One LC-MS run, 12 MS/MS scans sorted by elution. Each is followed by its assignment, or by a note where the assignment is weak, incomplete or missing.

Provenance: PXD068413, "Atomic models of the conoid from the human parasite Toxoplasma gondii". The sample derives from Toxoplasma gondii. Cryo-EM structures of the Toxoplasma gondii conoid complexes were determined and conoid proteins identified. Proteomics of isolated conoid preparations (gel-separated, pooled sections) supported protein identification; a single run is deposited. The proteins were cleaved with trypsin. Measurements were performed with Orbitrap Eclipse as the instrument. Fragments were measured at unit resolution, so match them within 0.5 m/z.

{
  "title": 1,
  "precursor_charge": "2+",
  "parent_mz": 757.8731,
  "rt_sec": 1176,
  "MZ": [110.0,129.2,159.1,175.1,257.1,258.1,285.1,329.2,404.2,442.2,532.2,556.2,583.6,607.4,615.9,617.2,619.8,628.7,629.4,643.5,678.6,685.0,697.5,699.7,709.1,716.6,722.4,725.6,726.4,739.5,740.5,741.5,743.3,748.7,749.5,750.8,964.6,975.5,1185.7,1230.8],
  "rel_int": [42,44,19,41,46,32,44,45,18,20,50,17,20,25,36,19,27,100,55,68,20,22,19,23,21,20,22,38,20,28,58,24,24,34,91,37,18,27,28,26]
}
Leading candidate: HFHEIEDKFGQK [fairly high]
Molecular formula: C69H99N19O20
Theoretical neutral mass: 1513.7314 Da
Species: Toxoplasma gondii
Fragment annotation: y1-H2O = 129.2; a2 = 257.1; b2 = 285.1; b3-H2O = 404.2; y5 = 607.4; y10^2 = 615.9; b11^2 = 685.0; y6 = 722.4; parent-H2O^2 = 748.7; y8 = 964.6; y10 = 1230.8

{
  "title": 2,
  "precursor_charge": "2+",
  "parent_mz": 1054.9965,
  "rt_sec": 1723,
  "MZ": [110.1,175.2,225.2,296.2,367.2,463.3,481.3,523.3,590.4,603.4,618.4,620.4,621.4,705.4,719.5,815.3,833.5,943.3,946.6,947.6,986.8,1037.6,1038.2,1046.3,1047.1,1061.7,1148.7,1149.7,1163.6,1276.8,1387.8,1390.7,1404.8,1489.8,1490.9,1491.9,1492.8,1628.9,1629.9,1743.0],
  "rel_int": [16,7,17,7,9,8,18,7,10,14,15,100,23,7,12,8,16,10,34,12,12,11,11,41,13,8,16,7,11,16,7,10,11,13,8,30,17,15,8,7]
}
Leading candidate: HSAANHSQQSDLNVPGFSGR [high]
Molecular formula: C87H133N31O31
Theoretical neutral mass: 2107.9784 Da
Species: Toxoplasma gondii
Fragment annotation: y1 = 175.2; b2 = 225.2; b3 = 296.2; b4 = 367.2; b5-H2O = 463.3; b5 = 481.3; y5 = 523.3; a6 = 590.4; y6-NH3 = 603.4; b6 = 618.4; y6 = 620.4; y6 M+1 = 621.4; b7 = 705.4; y7 = 719.5; y15^2 = 815.3; b8 or y8 = 833.5; y18^2 = 943.3; y9 = 946.6; y9 M+1 = 947.6; y19^2 = 986.8; parent-H2O^2 = 1046.3; y10 = 1061.7; y11 = 1148.7; y11 M+1 = 1149.7; b11 = 1163.6; y12 = 1276.8; y13-NH3 = 1387.8; b13 = 1390.7; y13 = 1404.8; b14 = 1489.8; b14 M+1 = 1490.9; y14 = 1491.9; y14 M+1 = 1492.8; y15 = 1628.9; y15 M+1 = 1629.9; y16 = 1743.0

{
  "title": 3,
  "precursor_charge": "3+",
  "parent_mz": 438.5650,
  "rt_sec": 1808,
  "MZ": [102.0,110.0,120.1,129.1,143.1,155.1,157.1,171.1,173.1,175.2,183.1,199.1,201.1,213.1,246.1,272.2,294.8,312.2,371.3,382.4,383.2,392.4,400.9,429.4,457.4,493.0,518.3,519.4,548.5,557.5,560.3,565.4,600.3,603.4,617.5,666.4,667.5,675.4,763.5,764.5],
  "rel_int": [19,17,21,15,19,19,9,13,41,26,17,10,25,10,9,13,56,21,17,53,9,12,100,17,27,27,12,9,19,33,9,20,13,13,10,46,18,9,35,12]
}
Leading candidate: EAEALPDLGSRR [fairly high]
Molecular formula: C54H92N18O20
Theoretical neutral mass: 1312.6735 Da
Species: Toxoplasma gondii
Fragment annotation: a1 = 102.0; y1-H2O = 157.1; a2 = 173.1; y1 = 175.2; b2-H2O = 183.1; b2 = 201.1; y5^2 = 294.8; y7^2 = 400.9; y8^2 = 457.4; y9^2 = 493.0; y10^2 = 557.5

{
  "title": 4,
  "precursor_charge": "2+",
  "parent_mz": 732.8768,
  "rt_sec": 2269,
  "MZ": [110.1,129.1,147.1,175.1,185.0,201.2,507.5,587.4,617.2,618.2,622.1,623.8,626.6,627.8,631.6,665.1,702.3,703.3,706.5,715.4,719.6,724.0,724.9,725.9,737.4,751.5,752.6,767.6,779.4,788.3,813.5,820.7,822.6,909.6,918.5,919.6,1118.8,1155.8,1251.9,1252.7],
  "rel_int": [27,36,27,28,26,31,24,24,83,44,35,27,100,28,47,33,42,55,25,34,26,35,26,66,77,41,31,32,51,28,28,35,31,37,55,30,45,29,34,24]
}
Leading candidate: GGVPSGTSATGIAYAR [fairly high]
Molecular formula: C62H101N19O22
Theoretical neutral mass: 1463.7369 Da
Species: Toxoplasma gondii
Fragment annotation: y1 = 175.1; y13^2 = 626.6; parent-H2O^2 = 724.0; y7 = 751.5; y8 = 822.6; y9 = 909.6; y13 = 1251.9; y13 M+1 = 1252.7

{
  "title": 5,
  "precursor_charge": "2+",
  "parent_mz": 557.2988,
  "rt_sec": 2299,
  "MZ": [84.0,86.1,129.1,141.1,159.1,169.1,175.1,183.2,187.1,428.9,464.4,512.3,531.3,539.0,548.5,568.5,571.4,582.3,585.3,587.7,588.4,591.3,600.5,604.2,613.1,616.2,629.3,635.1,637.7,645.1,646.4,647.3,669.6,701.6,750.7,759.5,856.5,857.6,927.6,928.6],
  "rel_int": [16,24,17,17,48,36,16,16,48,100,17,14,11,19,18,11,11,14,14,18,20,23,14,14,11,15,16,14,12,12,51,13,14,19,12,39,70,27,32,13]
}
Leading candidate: SVAPLDENLR [high]
Molecular formula: C47H80N14O17
Theoretical neutral mass: 1112.5826 Da
Species: Toxoplasma gondii
Fragment annotation: imm. L/I = 86.1; a2 = 159.1; b2-H2O = 169.1; y1 = 175.1; b2 = 187.1; y7^2 = 428.9; y8^2 = 464.4; y4 = 531.3; parent-H2O^2 = 548.5; y5 = 646.4; y5 M+1 = 647.3; y6 = 759.5; y7 = 856.5; y7 M+1 = 857.6; y8 = 927.6; y8 M+1 = 928.6

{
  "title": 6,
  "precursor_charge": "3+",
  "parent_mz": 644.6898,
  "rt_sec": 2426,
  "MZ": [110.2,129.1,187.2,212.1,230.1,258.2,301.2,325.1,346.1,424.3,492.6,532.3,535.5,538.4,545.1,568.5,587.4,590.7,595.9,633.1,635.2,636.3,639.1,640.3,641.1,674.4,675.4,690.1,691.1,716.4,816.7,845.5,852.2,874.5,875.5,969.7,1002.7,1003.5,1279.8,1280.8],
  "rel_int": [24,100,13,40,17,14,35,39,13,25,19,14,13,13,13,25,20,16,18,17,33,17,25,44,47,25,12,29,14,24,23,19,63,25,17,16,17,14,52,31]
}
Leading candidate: KTPNIVPLSHEALADQAK [fairly high]
Molecular formula: C85H142N24O27
Theoretical neutral mass: 1931.0476 Da
Species: Toxoplasma gondii
Fragment annotation: imm. H = 110.2; y1-H2O = 129.1; b2-H2O = 212.1; b2 = 230.1; y3 = 346.1; y5 = 532.3; y10^2 or b10-H2O^2 = 535.5; y16^3 = 568.5; parent-H2O^3 = 639.1; y12^2 = 640.3; y13^2 = 690.1; y7 = 716.4; y8 = 845.5; y16^2 = 852.2; y12 = 1279.8; y12 M+1 = 1280.8

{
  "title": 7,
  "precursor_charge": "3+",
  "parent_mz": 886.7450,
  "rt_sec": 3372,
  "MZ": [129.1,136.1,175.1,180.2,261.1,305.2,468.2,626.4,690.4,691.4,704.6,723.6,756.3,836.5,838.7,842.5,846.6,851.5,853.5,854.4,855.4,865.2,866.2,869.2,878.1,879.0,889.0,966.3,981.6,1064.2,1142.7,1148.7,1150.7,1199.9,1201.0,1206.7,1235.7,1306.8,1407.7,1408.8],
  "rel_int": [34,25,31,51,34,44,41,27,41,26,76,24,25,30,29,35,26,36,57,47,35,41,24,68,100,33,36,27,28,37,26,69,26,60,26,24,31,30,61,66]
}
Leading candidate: LM[Oxidation]NSADQQAYLPETVKYPC[Carbamidomethyl]EER [fairly high]
Molecular formula: C113H176N30O40S2
Theoretical neutral mass: 2657.2102 Da
Species: Toxoplasma gondii
Fragment annotation: imm. Y = 136.1; y1 = 175.1; b2 = 261.1; b11^2 = 626.4; y5 = 690.4; y11^2 = 704.6; y19-H2O^3 = 756.3; y13^2 = 842.5; y6 = 853.5; y14^2 = 878.1; y7 = 981.6; y19^2 = 1142.7; y20^2 = 1199.9; y11 = 1407.7; y11 M+1 = 1408.8

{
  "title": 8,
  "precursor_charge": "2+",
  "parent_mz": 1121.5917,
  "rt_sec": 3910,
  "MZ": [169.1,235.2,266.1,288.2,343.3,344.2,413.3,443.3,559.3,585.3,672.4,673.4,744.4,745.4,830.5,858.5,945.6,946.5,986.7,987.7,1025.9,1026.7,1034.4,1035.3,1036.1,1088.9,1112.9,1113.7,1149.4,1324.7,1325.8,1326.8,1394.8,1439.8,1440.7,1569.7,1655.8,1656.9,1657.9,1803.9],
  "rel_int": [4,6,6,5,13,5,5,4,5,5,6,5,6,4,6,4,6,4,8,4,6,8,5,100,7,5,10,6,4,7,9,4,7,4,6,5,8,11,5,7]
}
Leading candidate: HPAIATASVPALPAPETLNDEK [low]
Fragment annotation: b2 = 235.2; b3-H2O = 288.2; parent-H2O^2 = 1112.9

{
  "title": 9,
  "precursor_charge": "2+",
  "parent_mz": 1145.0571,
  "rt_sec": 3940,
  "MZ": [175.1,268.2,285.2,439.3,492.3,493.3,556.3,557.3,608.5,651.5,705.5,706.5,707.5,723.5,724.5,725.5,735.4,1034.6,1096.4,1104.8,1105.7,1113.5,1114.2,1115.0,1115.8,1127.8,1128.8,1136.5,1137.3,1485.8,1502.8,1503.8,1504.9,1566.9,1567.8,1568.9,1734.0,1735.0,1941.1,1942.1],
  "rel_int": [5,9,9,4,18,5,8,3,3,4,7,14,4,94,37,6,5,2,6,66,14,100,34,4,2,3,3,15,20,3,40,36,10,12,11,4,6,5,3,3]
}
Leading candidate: QRPLLDPSFHGLEAGDSFM[Oxidation]R [fairly high]
Molecular formula: C100H153N29O31S
Theoretical neutral mass: 2288.1008 Da
Fragment annotation: y1 = 175.1; b2-NH3 = 268.2; b2 = 285.2; y4 = 556.3; y4 M+1 = 557.3; b5 = 608.5; b6-H2O = 705.5; b6-NH3 = 706.5; b6-NH3 M+1 = 707.5; b6 = 723.5; b6 M+1 = 724.5; y13^2 = 735.4; y14 = 1566.9; y14 M+1 = 1567.8; b16 = 1734.0; b16 M+1 = 1735.0

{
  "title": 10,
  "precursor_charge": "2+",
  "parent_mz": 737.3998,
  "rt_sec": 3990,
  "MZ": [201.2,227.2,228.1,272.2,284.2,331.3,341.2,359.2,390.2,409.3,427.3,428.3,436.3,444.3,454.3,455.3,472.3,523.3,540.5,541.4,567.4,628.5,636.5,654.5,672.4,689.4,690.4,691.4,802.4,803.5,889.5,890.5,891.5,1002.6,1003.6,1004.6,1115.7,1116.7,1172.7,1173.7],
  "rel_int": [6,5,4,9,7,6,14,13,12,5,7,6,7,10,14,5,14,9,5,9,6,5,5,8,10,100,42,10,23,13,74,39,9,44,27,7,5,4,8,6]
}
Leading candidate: LSTGLLSLPSDQSR [high]
Molecular formula: C62H108N18O23
Theoretical neutral mass: 1472.7835 Da
Species: Toxoplasma gondii
Fragment annotation: b2 = 201.2; b3-H2O = 284.2; a4 = 331.3; b4-H2O = 341.2; b4 = 359.2; y3 = 390.2; y8-H2O^2 = 436.3; a5 = 444.3; b5-H2O = 454.3; b5 = 472.3; b6-H2O = 567.4; y12-H2O^2 = 628.5; b7-H2O = 654.5; b7 = 672.4; y6 = 689.4; y6 M+1 = 690.4; y7 = 802.4; y7 M+1 = 803.5; y8 = 889.5; y8 M+1 = 890.5; y9 = 1002.6; y9 M+1 = 1003.6; y10 = 1115.7; y11 = 1172.7; y11 M+1 = 1173.7

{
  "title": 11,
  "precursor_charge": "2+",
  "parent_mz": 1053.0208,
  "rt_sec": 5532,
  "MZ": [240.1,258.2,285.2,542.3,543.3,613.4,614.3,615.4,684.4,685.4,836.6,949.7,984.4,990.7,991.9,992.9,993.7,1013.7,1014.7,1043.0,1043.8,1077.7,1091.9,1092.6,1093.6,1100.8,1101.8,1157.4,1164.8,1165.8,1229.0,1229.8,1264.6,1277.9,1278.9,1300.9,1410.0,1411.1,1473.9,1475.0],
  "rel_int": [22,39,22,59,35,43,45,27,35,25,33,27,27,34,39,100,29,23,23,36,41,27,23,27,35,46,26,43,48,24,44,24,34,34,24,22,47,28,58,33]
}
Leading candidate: EDSWNPVLSGALTGGVLSM[Oxidation]R [fairly high]
Molecular formula: C90H145N25O31S
Theoretical neutral mass: 2104.0259 Da
Species: Toxoplasma gondii
Fragment annotation: b5-H2O = 614.3; y8 = 836.6; y9 = 949.7; y11 = 1077.7; y12 = 1164.8; y12 M+1 = 1165.8; y13 = 1277.9; y13 M+1 = 1278.9; y15 = 1473.9; y15 M+1 = 1475.0

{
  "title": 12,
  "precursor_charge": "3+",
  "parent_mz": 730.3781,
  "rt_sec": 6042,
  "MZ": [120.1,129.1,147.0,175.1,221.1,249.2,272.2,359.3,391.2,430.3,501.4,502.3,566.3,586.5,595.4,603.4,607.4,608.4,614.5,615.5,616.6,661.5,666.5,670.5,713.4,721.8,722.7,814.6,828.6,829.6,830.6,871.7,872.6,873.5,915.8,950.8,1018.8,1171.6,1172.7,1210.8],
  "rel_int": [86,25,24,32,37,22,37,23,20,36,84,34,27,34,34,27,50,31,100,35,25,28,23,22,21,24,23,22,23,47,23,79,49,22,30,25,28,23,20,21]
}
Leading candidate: GPSAGPVSSTSNEFGSLLAAALR [fairly high]
Molecular formula: C94H153N27O33
Theoretical neutral mass: 2188.1124 Da
Species: Toxoplasma gondii
Fragment annotation: imm. F = 120.1; y1 = 175.1; y3 = 359.3; y4 = 430.3; y5 = 501.4; y5 M+1 = 502.3; b7 = 566.3; b13^2 = 586.5; y6 = 614.5; y6 M+1 = 615.5; y8 = 814.6; y9 = 871.7; y9 M+1 = 872.6; b20^2 = 915.8; y10 = 1018.8; b13 = 1171.6; b13 M+1 = 1172.7